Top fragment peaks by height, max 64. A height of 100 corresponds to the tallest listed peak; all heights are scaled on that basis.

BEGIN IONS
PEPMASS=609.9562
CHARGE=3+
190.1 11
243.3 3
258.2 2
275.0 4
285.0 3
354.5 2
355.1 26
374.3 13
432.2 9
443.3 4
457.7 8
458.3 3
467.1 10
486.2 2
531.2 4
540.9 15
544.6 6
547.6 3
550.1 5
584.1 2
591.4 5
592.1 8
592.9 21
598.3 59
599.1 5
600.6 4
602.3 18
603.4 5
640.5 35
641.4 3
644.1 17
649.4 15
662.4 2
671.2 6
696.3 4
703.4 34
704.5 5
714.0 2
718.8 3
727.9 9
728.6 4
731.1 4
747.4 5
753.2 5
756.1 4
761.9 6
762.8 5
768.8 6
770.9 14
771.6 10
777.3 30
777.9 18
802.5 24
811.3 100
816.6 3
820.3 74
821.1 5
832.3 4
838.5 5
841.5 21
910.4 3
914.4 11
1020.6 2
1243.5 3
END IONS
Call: [+42.0106]-MSLIDTEQWYSREK
Estimated confidence: 98%
Modifications: acetylation on the N-terminus
Molecular formula: C80H122N20O27S
Theoretical neutral mass: 1826.8509 Da
Precursor mass error: -2.3 ppm
Explained intensity: 20%
Bonds covered: 7 of 13
Precursor neutral mass: 1826.847 Da
Order not shown by the fragments: M1-L3, I4-D5, Q8-S11
Ion assignments:
* 258.2 = y2-H2O
* 374.3 = b3
* 432.2 = y3
* 602.3 = b5
* 603.4 = b5 M+1
* 703.4 = b6
* 704.5 = b6 M+1
* 727.9 = y11++
* 777.3 = b12++
* 832.3 = b7
* 841.5 = b13++

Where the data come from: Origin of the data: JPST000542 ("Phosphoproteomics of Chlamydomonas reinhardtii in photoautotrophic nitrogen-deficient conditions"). Recorded for this sample: organism: Chlamydomonas reinhardtii; material: cells; genotype: wild type; medium: photoautotrophic, nitrogen-deficient, air with 5% CO2. Enzyme used for proteolysis: trypsin. The instrument used was LTQ Orbitrap. Fragment masses are of low resolution, good to about 0.5 m/z.